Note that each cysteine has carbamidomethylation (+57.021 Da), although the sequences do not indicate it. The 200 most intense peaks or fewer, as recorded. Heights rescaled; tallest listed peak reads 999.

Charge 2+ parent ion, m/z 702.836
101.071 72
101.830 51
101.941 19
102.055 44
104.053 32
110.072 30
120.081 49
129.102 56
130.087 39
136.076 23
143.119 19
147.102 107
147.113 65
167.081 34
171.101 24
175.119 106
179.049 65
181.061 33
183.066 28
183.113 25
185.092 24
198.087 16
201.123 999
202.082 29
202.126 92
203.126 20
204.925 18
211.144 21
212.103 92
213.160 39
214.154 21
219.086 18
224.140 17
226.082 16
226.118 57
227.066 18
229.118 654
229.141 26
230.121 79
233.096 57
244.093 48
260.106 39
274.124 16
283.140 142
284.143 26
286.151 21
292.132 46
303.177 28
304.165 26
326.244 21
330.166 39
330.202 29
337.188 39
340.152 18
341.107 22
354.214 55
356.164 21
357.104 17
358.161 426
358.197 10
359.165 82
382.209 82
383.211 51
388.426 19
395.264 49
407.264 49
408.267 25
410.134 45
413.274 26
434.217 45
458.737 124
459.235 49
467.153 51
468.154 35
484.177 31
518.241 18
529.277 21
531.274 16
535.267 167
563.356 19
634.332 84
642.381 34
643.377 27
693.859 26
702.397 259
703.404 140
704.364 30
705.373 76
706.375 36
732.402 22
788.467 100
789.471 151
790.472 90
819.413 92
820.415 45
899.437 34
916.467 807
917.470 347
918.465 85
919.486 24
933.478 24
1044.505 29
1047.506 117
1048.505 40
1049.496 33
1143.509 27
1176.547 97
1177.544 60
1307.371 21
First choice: DIEMPNAVTMQR (0.99)
Mods: none; Calculated mass: 1403.6537 Da; Explained intensity: 65%; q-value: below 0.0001; From protein: Uncharacterized protein (CHLRE_13g567363v5, A0A2K3CZD8); Residues: 41-52
Explained peaks: 101.071 (imm(Q)), 102.055 (imm(E)), 104.053 (imm(M)), 175.119 (y1), 201.123 (a2), 202.126 (a2+i), 212.103 (internal PN), 229.118 (b2), 230.121 (b2+i), 233.096 (internal TM), 260.106 (internal MQ), 283.140 (internal PNA), 284.143 (internal PNA+i), 286.151 (y2-17), 303.177 (y2), 330.166 (a3), 340.152 (b3-18), 358.161 (b3), 359.165 (b3+i), 382.209 (internal PNAV), 434.217 (y3), 458.737 (y8^2), 459.235 (y8^2+i), 518.241 (y4-17), 535.267 (y4), 634.332 (y5), 705.373 (y6), 706.375 (y6+i), 819.413 (y7), 820.415 (y7+i), 899.437 (y8-17), 916.467 (y8), 917.470 (y8+i), 1047.506 (y9), 1048.505 (y9+i), 1176.547 (y10), 1177.544 (y10+i)

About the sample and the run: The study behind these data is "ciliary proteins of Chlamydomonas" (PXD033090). In terms of species, the sample is from Chlamydomonas reinhardtii. Sample details: strain: 21gr (CC-1690, mt+); genotype: wild type; material: cilia. Digest: trypsin. Precursors were fragmented using HCD; instrument: Q Exactive HF.